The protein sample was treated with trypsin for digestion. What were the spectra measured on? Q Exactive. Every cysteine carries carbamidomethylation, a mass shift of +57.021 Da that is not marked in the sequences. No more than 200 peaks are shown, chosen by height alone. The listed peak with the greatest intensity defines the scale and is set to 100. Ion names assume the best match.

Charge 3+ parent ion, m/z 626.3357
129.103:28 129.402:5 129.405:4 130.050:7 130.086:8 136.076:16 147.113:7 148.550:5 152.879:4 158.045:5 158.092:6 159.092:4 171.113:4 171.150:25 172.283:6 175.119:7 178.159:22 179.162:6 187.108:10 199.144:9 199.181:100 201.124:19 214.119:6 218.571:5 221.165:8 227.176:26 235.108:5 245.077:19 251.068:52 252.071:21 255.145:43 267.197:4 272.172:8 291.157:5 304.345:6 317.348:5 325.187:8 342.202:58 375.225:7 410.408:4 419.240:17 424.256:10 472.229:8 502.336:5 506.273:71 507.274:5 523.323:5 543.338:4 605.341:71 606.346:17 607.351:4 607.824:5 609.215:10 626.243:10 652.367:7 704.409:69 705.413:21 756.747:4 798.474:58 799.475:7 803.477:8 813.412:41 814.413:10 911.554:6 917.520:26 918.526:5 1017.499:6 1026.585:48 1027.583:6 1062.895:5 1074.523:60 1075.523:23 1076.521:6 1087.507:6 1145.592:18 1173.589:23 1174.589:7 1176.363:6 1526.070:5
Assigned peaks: 506.273 -> y(4) | 605.341 -> y(5) | 704.409 -> y(6) | 1074.523 -> b(10) | 255.145 -> y(2)-NH3 | 813.412 -> b(7) | 917.520 -> y(9) | 1173.589 -> b(11) | 1075.523 -> b(10) 13C | 705.413 -> y(6) 13C | 1145.592 -> a(11) | 606.346 -> y(5) 13C | 419.240 -> y(3) | 814.413 -> b(7) 13C | 272.172 -> y(2) | 472.229 -> b(8)-NH3++ | 803.477 -> y(7) | 1174.589 -> b(11) 13C | 175.119 -> y(1) | 158.092 -> y(1)-NH3 | 214.119 -> int(GGV) | 1017.499 -> b(9) | 1076.521 -> b(10) 13C2 | 507.274 -> y(4) 13C | 918.526 -> y(9) 13C | 607.351 -> y(5) 13C2
Best hit: LREIGEDFGGVVVSFPR
Posterior probability: 0.99
Molecular formula: C85H133N23O25 | Intensity explained: 44% | Backbone bonds with an ion: 10 of 16